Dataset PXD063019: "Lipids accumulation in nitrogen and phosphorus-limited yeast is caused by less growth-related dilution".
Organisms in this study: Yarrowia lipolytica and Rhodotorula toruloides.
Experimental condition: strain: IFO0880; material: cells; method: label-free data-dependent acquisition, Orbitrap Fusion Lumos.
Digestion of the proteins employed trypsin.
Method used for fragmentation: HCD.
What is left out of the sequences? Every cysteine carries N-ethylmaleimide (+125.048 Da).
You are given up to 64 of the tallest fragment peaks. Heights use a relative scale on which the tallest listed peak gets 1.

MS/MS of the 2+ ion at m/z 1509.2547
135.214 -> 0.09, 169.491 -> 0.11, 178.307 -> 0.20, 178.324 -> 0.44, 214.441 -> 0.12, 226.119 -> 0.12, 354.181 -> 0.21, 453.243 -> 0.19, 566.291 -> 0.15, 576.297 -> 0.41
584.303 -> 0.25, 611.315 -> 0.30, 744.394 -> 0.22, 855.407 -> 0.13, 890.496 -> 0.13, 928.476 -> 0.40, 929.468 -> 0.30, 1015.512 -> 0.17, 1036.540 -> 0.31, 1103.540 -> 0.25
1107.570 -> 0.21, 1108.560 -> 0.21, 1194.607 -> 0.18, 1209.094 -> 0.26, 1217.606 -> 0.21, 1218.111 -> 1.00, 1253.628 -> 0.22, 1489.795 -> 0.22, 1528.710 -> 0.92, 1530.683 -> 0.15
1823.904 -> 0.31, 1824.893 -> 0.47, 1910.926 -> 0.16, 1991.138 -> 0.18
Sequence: ASSPVAAPQQVASPVVPEAESSPSPAPSASSK
Chance of being right: 0.90
Modifications: none | Elemental formula: C129H209N35O48 | Precursor error: -1.4 ppm | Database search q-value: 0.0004 | Source protein: BY PROTMAP: gi|472585966|gb|EMS23508.1| GYF domain containing protein [Rhodosporidium toruloides NP11] gi|647395636|emb|CDR37217.1| RHTO0S02e12134g1_1 [Rhodosporidium toruloides] (FGENESH: predicted gene_5.163, A0A0K3CDT5) | Location: 806-837 | Protein's organism: Rhodotorula toruloides | Neutral mass: 3016.495 Da
Annotation: 1528.710 = y16+, 1824.893 = y19+ iso1, 576.297 = y6+, 928.476 = y10+, 1036.540 = b11+, 1823.904 = y19+, 611.315 = PQQVAS internal, 1209.094 = y25-NH3++, 584.303 = b7+, 744.394 = y8+, 1489.795 = b16+, 1217.606 = y25++, 1107.570 = b12+, 453.243 = PQQV internal, 1194.607 = b13+, 1015.512 = y11+, 1910.926 = y20+, 566.291 = b7-H2O+, 855.407 = y18-NH3++, 226.119 = PQ internal